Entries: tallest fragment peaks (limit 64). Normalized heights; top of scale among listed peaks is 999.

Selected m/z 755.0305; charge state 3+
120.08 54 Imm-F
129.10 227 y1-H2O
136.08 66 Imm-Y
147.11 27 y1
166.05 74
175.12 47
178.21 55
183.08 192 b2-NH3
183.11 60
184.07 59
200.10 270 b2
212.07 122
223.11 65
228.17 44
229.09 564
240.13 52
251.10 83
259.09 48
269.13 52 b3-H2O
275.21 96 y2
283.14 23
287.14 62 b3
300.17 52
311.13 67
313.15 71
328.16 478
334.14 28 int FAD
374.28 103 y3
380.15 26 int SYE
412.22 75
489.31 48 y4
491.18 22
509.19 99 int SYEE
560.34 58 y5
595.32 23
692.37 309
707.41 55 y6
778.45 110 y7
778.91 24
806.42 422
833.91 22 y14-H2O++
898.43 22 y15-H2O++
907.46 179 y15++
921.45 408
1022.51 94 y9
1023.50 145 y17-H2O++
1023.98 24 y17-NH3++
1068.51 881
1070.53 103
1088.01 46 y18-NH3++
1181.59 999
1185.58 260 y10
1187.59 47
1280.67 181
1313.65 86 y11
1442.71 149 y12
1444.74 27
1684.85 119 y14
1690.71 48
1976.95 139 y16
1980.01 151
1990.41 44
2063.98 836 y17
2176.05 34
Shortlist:
#1 AQSYEEIEKYDEAFADVKK | 99%
PTMs: none | Theoretical neutral mass: 2262.0692 Da | Residues whose order the peaks leave open: A1-Q2, E6-I7, D11-E12

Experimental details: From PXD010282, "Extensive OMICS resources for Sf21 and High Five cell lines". The study covers Spodoptera frugiperda and Trichoplusia ni. Conditions of this sample: strain: High Five; material: cells; extract: tryptic peptides, high pH reversed-phase prefractionated; method: MaxQuant Andromeda peak list, HCD FTMS. Proteins were subjected to digestion with trypsin. Note that fragments of known charge are reported as if singly charged.